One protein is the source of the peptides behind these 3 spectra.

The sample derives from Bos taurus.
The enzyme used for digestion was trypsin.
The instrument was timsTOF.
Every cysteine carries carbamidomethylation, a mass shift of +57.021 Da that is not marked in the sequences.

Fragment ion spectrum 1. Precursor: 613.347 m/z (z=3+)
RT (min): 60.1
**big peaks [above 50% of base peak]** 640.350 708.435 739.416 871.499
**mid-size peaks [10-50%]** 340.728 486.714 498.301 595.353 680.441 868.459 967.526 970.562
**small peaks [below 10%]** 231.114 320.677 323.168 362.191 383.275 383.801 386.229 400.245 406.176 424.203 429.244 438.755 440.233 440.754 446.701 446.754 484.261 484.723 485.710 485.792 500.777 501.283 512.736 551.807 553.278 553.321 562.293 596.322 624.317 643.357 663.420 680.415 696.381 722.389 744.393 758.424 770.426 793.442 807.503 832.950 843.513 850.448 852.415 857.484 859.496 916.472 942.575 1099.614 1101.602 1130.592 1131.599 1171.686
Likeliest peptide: LLRDPIYVEVSIHQR
Match confidence: near certain, 99%
Annotation: y3 440.233, y4 553.321, y5 640.350, y5^2+ 320.677, y6 739.416, y7 868.459, y8 967.526, y8^2+ 484.261, y9 1130.592, b3 383.275, b4 498.301, b5 595.353, b6 708.435, b7 871.499, b8 970.562, b8^2+ 485.792, b9 1099.614, b11^2+ 643.357, y6-NH3 722.389, y7-H2O 850.448, a6 680.441, a8 942.575, y9 isotope 1131.599

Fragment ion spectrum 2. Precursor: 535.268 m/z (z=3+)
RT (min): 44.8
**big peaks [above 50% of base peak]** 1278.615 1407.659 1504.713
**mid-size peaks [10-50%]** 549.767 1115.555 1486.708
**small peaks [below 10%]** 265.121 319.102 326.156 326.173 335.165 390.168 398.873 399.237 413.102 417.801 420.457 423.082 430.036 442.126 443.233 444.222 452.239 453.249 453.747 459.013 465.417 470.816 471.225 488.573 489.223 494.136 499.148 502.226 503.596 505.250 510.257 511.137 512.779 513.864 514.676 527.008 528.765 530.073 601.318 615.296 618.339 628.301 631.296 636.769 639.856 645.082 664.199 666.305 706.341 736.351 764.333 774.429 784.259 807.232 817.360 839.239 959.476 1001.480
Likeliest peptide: VPEYPDELRCGLR
Match confidence: near certain, 99%
Annotation: y4 505.250, y6 774.429, y7^2+ 452.239, y9 1115.555, y10 1278.615, y11 1407.659, y12 1504.713, b3 326.173, b4 489.223, y7-H2O^2+ 443.233, y8-NH3 1001.480, y9-NH3^2+ 549.767, y10-NH3^2+ 631.296, y12-H2O 1486.708, b4-H2O 471.225, b12-H2O^2+ 706.341

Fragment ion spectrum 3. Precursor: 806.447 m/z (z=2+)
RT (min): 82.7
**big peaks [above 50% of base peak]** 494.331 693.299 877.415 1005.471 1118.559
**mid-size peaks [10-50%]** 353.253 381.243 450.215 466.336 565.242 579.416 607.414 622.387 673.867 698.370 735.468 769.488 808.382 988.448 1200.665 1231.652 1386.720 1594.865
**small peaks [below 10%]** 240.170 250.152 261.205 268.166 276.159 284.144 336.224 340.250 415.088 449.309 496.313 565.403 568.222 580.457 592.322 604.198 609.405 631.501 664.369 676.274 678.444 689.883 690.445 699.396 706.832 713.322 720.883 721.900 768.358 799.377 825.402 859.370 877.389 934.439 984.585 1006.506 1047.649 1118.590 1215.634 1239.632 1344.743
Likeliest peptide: GPLILLQAIQDSSEK
Match confidence: near certain, 99%
Annotation: y2 276.159, y4 450.215, y5 565.242, y6 693.299, y8 877.415, y9 1005.471, y10 1118.559, y11 1231.652, y12 1344.743, b3 268.166, b4 381.243, b5 494.331, b6 607.414, b7 735.468, b10 1047.649, y6-NH3 676.274, y9-NH3 988.448, y13-NH3^2+ 720.883, b3-H2O 250.152, a3 240.170, a4 353.253, a5 466.336, a6 579.416

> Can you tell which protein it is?
Zona pellucida sperm-binding protein 4 (ZP4, Q9BH11).

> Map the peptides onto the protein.
VPEYPDELRCGLR (26-38), LLRDPIYVEVSIHQR (341-355), GPLILLQAIQDSSEK (481-495).

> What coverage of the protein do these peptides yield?
In residues: 43 of 534, or 8%.